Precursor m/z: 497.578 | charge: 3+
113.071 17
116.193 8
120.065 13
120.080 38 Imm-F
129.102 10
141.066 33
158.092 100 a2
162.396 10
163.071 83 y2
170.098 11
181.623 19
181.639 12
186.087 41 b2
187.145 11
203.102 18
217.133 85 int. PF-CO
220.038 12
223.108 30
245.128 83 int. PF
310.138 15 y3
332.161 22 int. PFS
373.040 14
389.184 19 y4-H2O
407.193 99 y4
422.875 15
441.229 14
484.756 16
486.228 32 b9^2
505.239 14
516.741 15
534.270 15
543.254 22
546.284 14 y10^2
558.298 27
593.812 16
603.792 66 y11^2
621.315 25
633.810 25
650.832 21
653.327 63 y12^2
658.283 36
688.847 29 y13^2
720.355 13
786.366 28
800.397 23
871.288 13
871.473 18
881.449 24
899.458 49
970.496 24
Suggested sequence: NAVDRGDDKLPFSG
Assignment confidence: almost certain
Modifications: none | Intensity explained: 54% | Bonds covered: 8 of 13 | Observed mass: 1489.712 Da

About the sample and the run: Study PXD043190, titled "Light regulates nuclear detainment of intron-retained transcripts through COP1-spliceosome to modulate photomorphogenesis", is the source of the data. The sample was prepared from Arabidopsis thaliana. Experimental condition: genotype: DCS2 overexpression (YFP tag); treatment: immunoprecipitation bait DCS2 (YFP tag). Proteolysis was carried out with trypsin. Recorded with HCD fragmentation (instrument: Orbitrap Fusion).